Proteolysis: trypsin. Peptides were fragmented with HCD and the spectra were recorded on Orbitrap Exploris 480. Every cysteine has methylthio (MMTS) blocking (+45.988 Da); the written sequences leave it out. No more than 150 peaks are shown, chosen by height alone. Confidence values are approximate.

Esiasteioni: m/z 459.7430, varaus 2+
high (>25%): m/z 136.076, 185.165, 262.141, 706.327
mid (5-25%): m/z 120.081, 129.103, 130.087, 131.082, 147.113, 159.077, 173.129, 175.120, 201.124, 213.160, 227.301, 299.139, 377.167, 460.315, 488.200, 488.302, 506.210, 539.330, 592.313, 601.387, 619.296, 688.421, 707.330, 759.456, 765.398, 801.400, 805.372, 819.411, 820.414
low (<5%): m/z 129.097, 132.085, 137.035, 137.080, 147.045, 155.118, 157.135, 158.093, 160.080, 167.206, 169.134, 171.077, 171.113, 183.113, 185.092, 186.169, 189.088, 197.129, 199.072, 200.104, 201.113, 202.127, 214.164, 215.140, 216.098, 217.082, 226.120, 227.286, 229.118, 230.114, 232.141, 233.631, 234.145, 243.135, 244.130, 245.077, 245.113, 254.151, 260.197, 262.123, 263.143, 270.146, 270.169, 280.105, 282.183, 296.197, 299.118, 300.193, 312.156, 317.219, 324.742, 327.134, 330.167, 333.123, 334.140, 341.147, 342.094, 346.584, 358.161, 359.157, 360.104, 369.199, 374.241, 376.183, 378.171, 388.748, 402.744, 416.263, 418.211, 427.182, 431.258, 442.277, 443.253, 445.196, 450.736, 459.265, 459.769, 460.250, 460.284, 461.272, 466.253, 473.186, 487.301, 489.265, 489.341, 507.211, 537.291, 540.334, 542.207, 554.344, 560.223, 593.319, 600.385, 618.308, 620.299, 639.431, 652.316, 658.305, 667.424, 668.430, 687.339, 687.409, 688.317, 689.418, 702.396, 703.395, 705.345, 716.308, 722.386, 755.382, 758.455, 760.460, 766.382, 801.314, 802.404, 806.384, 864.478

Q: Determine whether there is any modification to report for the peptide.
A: No.

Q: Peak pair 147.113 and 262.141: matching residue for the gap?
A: Gap: 115.028 | Match: aspartate (D) | Residue mass: 115.027

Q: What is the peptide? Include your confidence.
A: VLSLEDDK - very strong, 99%

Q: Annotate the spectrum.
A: y6 at 706.327, a2 at 185.165, y2 at 262.141, y7 at 819.411, y6 M+1 at 707.330, b2 at 213.160, y4 at 506.210, y3 at 377.167, internal LS at 201.124, y1-H2O at 129.103, internal LS-CO at 173.129, y1 at 147.113, y5 at 619.296, y7 M+1 at 820.414, y4-H2O at 488.200, y7-H2O at 801.400, y1-NH3 at 130.087, a2 M+1 at 186.169, internal ED-CO at 217.082, internal SLED at 445.196, y6-H2O at 688.317, internal SLE at 330.167, y2-H2O at 244.130, internal EDD at 360.104, internal EDD-H2O at 342.094, internal LS-H2O at 183.113, y3 M+1 at 378.171, internal LE at 243.135, y7-H2O M+1 at 802.404, y5 M+1 at 620.299, b3 at 300.193, prec-H2O++ at 450.736, b3-H2O at 282.183, y4 M+1 at 507.211, internal LE-CO at 215.140, y2 M+1 at 263.143, y3-H2O at 359.157, y2-NH3 at 245.113, internal LS M+1 at 202.127, internal LEDD at 473.186, internal ED at 245.077, internal LED at 358.161, internal LSLE at 443.253, internal SLE-H2O at 312.156, b2 M+1 at 214.164

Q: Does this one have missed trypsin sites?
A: None.

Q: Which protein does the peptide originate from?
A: Protein SWOLLEN 1 (SWO1, F4JP43), residues 1597 to 1604 (not unique: other genes encoding it, 5).

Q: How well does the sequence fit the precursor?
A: The calculated m/z equals 459.7426; accordingly, the error equals +0.9 ppm.